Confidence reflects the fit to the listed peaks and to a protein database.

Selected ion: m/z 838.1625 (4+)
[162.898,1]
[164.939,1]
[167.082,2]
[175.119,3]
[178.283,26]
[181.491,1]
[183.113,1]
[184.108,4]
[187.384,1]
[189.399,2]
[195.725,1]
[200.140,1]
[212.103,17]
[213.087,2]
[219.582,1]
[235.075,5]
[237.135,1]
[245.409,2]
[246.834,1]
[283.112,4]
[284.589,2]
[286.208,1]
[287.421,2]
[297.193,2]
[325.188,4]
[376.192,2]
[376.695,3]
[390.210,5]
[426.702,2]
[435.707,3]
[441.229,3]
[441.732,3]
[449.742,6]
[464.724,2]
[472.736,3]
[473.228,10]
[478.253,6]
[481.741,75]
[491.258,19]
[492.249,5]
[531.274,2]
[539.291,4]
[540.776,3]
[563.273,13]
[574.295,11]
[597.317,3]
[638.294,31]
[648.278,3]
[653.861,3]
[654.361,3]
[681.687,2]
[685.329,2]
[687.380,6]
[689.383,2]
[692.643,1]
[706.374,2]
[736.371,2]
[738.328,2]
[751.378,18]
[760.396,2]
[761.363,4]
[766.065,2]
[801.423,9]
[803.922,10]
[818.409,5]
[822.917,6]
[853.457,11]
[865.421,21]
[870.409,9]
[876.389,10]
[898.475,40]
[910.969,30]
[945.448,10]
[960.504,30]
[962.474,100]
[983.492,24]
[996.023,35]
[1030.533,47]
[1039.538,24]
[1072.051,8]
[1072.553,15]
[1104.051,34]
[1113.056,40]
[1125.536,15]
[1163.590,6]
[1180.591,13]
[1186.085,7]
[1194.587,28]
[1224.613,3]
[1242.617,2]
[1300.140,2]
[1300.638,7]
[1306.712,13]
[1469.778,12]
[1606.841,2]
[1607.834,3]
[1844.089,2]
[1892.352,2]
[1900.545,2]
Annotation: y1 (175.119); y3 (390.210); y4 (491.258); y5 (638.294); y6 (751.378); y6 2+ (376.192); y7 (865.421); y8 (962.474); y8 2+ (481.741); y9 (1125.536); y9 2+ (563.273); b7 (870.409); b7 2+ (435.707); b8 (983.492); b8 2+ (492.249); b9 2+ (540.776); b10 2+ (597.317); b11 (1306.712); b11 2+ (653.861); b12 (1469.778); b13 (1606.841); b13 2+ (803.922); b14 2+ (853.457); b15 2+ (910.969); b16 2+ (960.504); b17 2+ (996.023); b18 2+ (1039.538); b19 2+ (1113.056); b20 2+ (1194.587); b22 2+ (1300.140); y5-CH4SO (574.295); y6-CH4SO (687.380); y7-CH4SO (801.423); y8-CH4SO (898.475); y8-NH3 (945.448); y8-CH4SO 2+ (449.742); y8-H2O 2+ (472.736); y8-NH3 2+ (473.228); y9-CH4SO 2+ (531.274); b7-H2O 2+ (426.702); b18-H2O 2+ (1030.533); b19-H2O 2+ (1104.051); b20-NH3 2+ (1186.085); int PN-CO (184.108); int PN (212.103); int SM(+15.99) (235.075); int HV (237.135); int PNI (325.188); b11 2+ isotope (654.361); b13 isotope (1607.834)
What it could be:
- ENNIRNELPLIYHVDVASM(+15.99)YPNIM(+15.99)TTNR | 99%
PTMs: oxidation on M19 and oxidation on M24
Calculated mass: 3348.6231 Da
Mass error: -0.7 ppm
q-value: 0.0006
Residues the ladder does not order: E1-E7, T26-N27

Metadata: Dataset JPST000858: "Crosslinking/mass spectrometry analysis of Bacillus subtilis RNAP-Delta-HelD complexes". Experimental condition: organism: Bacillus subtilis; material: purified RNA polymerase complex; genotype: RNAP from helD and rpoE (delta) deletion strain; treatment: HelD added; extract: SEC-enriched crosslinked peptides; fraction: SEC fraction 5. The digest was prepared with trypsin. Data acquired on Orbitrap Fusion Lumos.